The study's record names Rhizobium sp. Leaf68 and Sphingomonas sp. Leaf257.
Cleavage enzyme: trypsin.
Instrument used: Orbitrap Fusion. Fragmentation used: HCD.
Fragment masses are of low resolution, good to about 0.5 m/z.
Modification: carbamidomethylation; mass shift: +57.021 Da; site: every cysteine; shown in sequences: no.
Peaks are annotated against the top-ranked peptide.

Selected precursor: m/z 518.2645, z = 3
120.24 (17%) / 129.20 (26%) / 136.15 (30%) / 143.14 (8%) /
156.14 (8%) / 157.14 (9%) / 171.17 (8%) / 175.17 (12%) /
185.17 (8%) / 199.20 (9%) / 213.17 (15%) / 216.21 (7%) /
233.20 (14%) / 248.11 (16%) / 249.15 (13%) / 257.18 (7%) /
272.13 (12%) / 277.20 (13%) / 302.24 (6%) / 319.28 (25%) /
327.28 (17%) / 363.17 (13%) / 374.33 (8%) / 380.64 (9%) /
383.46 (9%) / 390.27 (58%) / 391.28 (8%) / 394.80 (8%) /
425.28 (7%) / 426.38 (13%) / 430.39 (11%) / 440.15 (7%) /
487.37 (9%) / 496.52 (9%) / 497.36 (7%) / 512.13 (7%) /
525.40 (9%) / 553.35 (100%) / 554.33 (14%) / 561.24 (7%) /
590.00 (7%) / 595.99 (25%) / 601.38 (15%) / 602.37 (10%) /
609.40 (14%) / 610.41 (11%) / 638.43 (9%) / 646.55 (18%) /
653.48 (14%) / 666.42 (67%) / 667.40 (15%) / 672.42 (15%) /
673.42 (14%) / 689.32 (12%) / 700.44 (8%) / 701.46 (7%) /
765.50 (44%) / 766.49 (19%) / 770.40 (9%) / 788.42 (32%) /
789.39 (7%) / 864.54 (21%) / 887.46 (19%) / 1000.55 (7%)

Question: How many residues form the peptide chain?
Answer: Its length is 14 residues.

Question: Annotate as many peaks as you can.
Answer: imm(Y) at 136.15; y1-H2O at 157.14; y1 at 175.17; b2 at 248.11; y5^2 at 277.20; y3-NH3 at 302.24; y3 at 319.28; b3 at 363.17; y7^2 at 383.46; y4 at 390.27; y4 M+1 at 391.28; b7^2 at 394.80; y5 at 553.35; y5 M+1 at 554.33; b5 at 561.24; y11^2 at 595.99; y12^2 at 653.48; y6 at 666.42; y6 M+1 at 667.40; b6 at 689.32; y7 at 765.50; y7 M+1 at 766.49; b7-H2O at 770.40; b7 at 788.42; b7 M+1 at 789.39; y8 at 864.54; b8 at 887.46; b9 at 1000.55

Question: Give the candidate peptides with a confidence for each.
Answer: SCDPTKVVLYASGR (0.99)

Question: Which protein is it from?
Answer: Formate dehydrogenase (NS319_02795, A0A147I5G5, Sphingomonas sanguinis), residues 144 to 157.

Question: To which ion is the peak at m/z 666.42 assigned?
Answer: The signal at m/z 666.42 corresponds to y6, namely the last 6 residues (LYASGR), charge 1+.

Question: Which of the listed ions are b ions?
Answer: b2, b3, b5, b6, b7, b8 and b9.